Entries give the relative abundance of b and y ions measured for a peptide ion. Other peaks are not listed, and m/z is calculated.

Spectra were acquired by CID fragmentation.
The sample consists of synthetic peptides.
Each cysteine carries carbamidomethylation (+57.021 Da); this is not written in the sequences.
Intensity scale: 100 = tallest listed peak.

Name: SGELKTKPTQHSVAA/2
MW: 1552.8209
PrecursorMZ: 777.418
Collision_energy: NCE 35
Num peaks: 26
274.10 7 b3
347.19 3 y4
357.18 3 y7^2+
387.19 15 b4
421.24 2 b8^2+
484.25 5 y5
515.28 10 b5
584.33 7 y11^2+
604.33 26 b11^2+
612.31 8 y6
616.33 19 b6
640.87 8 y12^2+
647.84 38 b12^2+
697.38 97 b13^2+
705.39 5 y13^2+
713.36 23 y7
732.89 100 b14^2+
733.90 57 y14^2+
744.43 27 b7
810.41 24 y8
841.48 2 b8
938.51 9 y9
1039.55 23 y10
1070.58 10 b10
1167.65 9 y11
1294.68 1 b12

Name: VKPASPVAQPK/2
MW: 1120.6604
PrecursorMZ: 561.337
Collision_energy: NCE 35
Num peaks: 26
228.17 15 b2
244.17 1 y2
320.19 1 y6^2+
325.22 1 b3
363.71 1 y7^2+
372.22 1 y3
375.73 1 b8^2+
396.26 1 b4
399.23 1 y8^2+
439.76 1 b9^2+
443.26 1 y4
447.76 40 y9^2+
483.29 1 b5
488.28 1 b10^2+
511.80 4 y10^2+
542.33 1 y5
580.35 1 b6
639.38 4 y6
679.41 1 b7
726.41 4 y7
750.45 1 b8
797.45 1 y8
878.51 2 b9
894.50 100 y9
975.56 1 b10
1022.60 1 y10

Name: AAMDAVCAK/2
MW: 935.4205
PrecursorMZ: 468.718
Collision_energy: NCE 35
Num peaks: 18
143.08 5 b2
147.11 1 y1
218.15 3 y2
239.13 1 y4^2+
274.12 6 b3
378.18 20 y3
389.15 14 b4
397.68 100 y7^2+
433.20 8 y8^2+
460.19 20 b5
477.25 26 y4
548.29 20 y5
559.25 11 b6
663.31 47 y6
719.29 2 b7
790.32 4 b8
794.35 46 y7
865.39 1 y8

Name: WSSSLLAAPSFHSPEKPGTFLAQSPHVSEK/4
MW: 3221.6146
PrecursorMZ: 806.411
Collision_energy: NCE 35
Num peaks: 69
231.63 1 y4^2+
274.12 3 b2
276.16 1 y2
300.16 1 y5^2+
304.49 1 y8^3+
328.17 1 y9^3+
361.15 1 b3
363.19 3 y3
392.20 2 y7^2+
448.18 1 b4
456.23 2 y8^2+
462.26 1 y4
467.58 1 y13^3+
491.75 1 y9^2+
548.29 2 y10^2+
561.27 11 b5
575.96 1 b16^3+
585.64 1 y16^3+
599.31 1 y5
608.31 1 b17^3+
627.32 1 b18^3+
642.82 2 b12^2+
672.35 1 y12^2+
674.35 7 b6
686.34 2 b13^2+
696.37 9 y6
741.71 6 y20^3+
745.39 8 b7
749.39 12 y14^2+
771.40 9 b22^3+
783.40 11 y7
799.39 2 b15^2+
813.44 2 y15^2+
814.08 2 b23^3+
816.43 2 b8
843.09 2 b24^3+
875.44 3 b25^3+
877.96 2 y16^2+
888.13 100 y25^3+
911.46 6 y8
913.48 3 b9
921.13 5 b26^3+
925.82 1 y26^3+
926.48 32 y17^2+
940.47 5 b18^2+
954.83 30 y27^3+
970.00 3 y18^2+
982.50 8 y9
983.16 1 b28^3+
1000.51 2 b10
1026.18 7 b29^3+
1038.53 4 y19^2+
1095.58 3 y10
1112.06 1 y20^2+
1121.07 2 b21^2+
1147.58 1 b11
1155.58 1 y21^2+
1204.11 4 y22^2+
1239.62 2 y23^2+
1242.65 1 y11
1284.64 1 b12
1312.66 1 b25^2+
1331.68 1 y25^2+
1343.70 1 y12
1371.67 1 b13
1381.19 1 b26^2+
1430.72 1 b27^2+
1431.74 1 y27^2+
1497.77 1 y14

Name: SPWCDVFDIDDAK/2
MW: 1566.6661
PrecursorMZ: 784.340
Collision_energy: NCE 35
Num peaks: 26
218.15 1 y2
333.18 14 y3
371.17 18 b3
412.20 1 y7^2+
448.20 25 y4
461.73 1 y8^2+
519.24 1 y9^2+
531.20 14 b4
561.29 42 y5
599.26 2 y10^2+
646.23 21 b5
676.31 53 y6
692.30 91 y11^2+
740.82 58 y12^2+
745.30 30 b6
823.38 97 y7
892.37 13 b7
922.45 41 y8
1007.39 29 b8
1037.48 100 y9
1120.48 16 b9
1197.51 72 y10
1235.50 14 b10
1350.53 24 b11
1383.59 30 y11
1421.57 7 b12

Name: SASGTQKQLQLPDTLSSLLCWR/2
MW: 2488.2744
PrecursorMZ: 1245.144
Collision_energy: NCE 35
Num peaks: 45
361.20 1 y2
404.18 1 b5
521.23 4 y3
532.24 1 b6
620.34 1 b12^2+
634.31 4 y4
660.33 3 b7
674.34 1 y11^2+
728.38 1 b14^2+
730.88 1 y12^2+
747.40 3 y5
788.39 8 b8
828.43 1 b16^2+
834.43 6 y6
851.45 1 y14^2+
901.47 9 b9
915.48 1 y15^2+
921.46 12 y7
928.49 1 b18^2+
979.53 7 y16^2+
1029.53 11 b10
1034.55 7 y8
1043.56 2 y17^2+
1065.05 1 b20^2+
1094.08 2 y18^2+
1122.59 5 y19^2+
1135.59 34 y9
1142.62 30 b11
1158.09 1 b21^2+
1166.11 11 y20^2+
1201.63 2 y21^2+
1250.62 1 y10
1347.67 100 y11
1354.70 14 b13
1455.74 1 b14
1460.76 32 y12
1568.83 4 b15
1588.82 17 y13
1655.86 2 b16
1701.90 16 y14
1742.89 1 b17
1829.96 10 y15
1855.98 2 b18
1958.05 2 y16
1969.06 2 b19

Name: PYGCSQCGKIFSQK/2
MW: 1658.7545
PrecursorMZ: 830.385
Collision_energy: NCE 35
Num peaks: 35
261.12 9 b2
275.17 3 y2
318.14 6 b3
362.20 27 y3
404.24 1 y7^2+
478.18 10 b4
484.26 1 y8^2+
509.27 40 y4
548.28 2 y9^2+
565.21 4 b5
576.25 3 b10^2+
591.80 4 y10^2+
622.36 26 y5
649.79 2 b11^2+
671.82 9 y11^2+
693.27 16 b6
693.30 16 b12^2+
700.33 100 y12^2+
750.45 7 y6
757.33 16 b13^2+
781.86 47 y13^2+
807.47 24 y7
853.30 7 b7
910.32 2 b8
967.50 26 y8
1038.41 28 b9
1095.56 8 y9
1151.50 27 b10
1182.59 20 y10
1298.57 30 b11
1342.62 5 y11
1385.60 12 b12
1399.65 13 y12
1513.66 3 b13
1562.71 1 y13

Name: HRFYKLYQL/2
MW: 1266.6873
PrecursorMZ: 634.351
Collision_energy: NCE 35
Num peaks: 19
260.16 12 y2
294.17 17 b2
414.24 17 y6^2+
423.22 54 y3
423.24 54 b6^2+
441.24 9 b3
504.77 29 b7^2+
536.31 16 y4
565.82 8 y8^2+
568.80 100 b8^2+
604.30 56 b4
664.40 9 y5
732.39 30 b5
827.47 16 y6
845.48 58 b6
974.53 10 y7
1008.54 58 b7
1130.64 1 y8
1136.60 2 b8

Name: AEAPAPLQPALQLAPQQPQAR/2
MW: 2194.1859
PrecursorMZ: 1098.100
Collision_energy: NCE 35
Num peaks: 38
369.18 1 b4
374.21 1 y3
440.21 2 b5
471.27 14 y4
537.27 1 b6
599.33 3 y5
650.35 3 b7
727.38 1 y6
773.43 1 y14^2+
778.41 19 b8
824.44 100 y7
875.46 1 b9
878.50 45 y16^2+
895.47 30 y8
914.02 1 y17^2+
946.50 2 b10
962.54 58 y18^2+
998.06 31 y19^2+
1008.56 9 y9
1059.58 8 b11
1062.58 1 y20^2+
1136.62 12 y10
1187.64 6 b12
1249.70 4 y11
1300.73 16 b13
1320.74 1 y12
1371.76 51 b14
1417.79 53 y13
1468.82 1 b15
1545.85 9 y14
1596.87 3 b16
1658.93 1 y15
1724.93 11 b17
1755.99 5 y16
1821.99 1 b18
1827.02 1 y17
1924.08 1 y18
1950.04 1 b19

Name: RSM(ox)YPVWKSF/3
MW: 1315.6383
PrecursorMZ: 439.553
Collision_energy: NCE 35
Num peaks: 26
166.09 13 y1
191.11 1 y3^2+
196.09 1 b3^2+
244.14 1 b2
253.12 2 y2
277.62 8 b4^2+
284.15 8 y4^2+
326.15 68 b5^2+
333.68 1 y5^2+
375.68 41 b6^2+
381.21 5 y3
382.21 52 y6^2+
391.18 30 b3
463.74 3 y7^2+
468.72 2 b7^2+
532.77 2 b8^2+
537.26 1 y8^2+
554.24 71 b4
567.29 100 y4
576.29 12 b9^2+
651.29 1 b5
666.36 18 y5
750.36 6 b6
763.41 20 y6
926.48 1 y7
936.44 1 b7

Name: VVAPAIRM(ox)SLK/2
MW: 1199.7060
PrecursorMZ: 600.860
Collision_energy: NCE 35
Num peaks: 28
199.14 11 b2
260.20 2 y2
270.18 7 b3
325.69 1 y5^2+
347.23 2 y3
354.23 1 b7^2+
367.23 1 b4
382.23 1 y6^2+
417.75 1 y7^2+
427.75 1 b8^2+
438.27 2 b5
466.27 86 y8^2+
471.27 2 b9^2+
494.26 5 y4
501.79 100 y9^2+
527.81 3 b10^2+
551.33 15 y10^2+
551.36 15 b6
650.37 6 y5
707.46 3 b7
763.45 4 y6
834.49 3 y7
854.49 2 b8
931.54 37 y8
941.52 4 b9
1002.58 20 y9
1054.61 13 b10
1101.64 1 y10

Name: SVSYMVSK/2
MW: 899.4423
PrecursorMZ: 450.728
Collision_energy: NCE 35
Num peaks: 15
147.11 1 y1
187.11 27 b2
234.14 2 y2
274.14 2 b3
333.21 1 y3
357.68 1 y6^2+
407.21 1 y7^2+
437.20 1 b4
464.25 2 y4
568.24 1 b5
627.32 3 y5
667.31 1 b6
714.35 100 y6
754.34 1 b7
813.42 1 y7

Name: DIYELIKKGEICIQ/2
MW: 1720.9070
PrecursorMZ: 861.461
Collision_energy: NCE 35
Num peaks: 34
260.16 5 y2
392.18 17 b3
420.19 19 y3
424.22 1 y7^2+
438.25 1 b7^2+
488.27 1 y8^2+
502.29 1 b8^2+
521.22 68 b4
533.28 9 y4
595.33 3 b10^2+
601.35 6 y10^2+
634.31 88 b5
651.87 8 b11^2+
662.32 1 y5
665.87 12 y11^2+
719.34 17 y6
731.88 28 b12^2+
747.39 83 b6
747.41 83 y12^2+
788.43 26 b13^2+
803.95 36 y13^2+
847.43 65 y7
875.49 2 b7
975.53 100 y8
1003.58 37 b8
1060.60 12 b9
1088.61 62 y9
1189.65 37 b10
1201.70 32 y10
1302.73 71 b11
1330.74 12 y11
1462.76 16 b12
1493.80 4 y12
1575.85 7 b13

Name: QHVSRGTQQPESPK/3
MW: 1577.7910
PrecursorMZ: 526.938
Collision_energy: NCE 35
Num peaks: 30
230.62 1 y4^2+
244.17 6 y2
266.12 6 b2
279.15 9 y5^2+
304.67 2 b5^2+
331.20 12 y3
333.18 5 b6^2+
343.18 1 y6^2+
365.19 9 b3
383.70 6 b7^2+
407.21 9 y7^2+
452.23 7 b4
460.24 8 y4
486.24 18 y9^2+
511.76 70 b9^2+
557.29 65 y5
560.29 8 b10^2+
564.29 14 y10^2+
607.81 100 y11^2+
608.33 100 b5
624.81 13 b11^2+
657.34 91 y12^2+
665.35 5 b6
668.32 9 b12^2+
685.35 15 y6
725.87 7 y13^2+
813.41 4 y7
914.46 1 y8
971.48 4 y9
1119.57 1 b10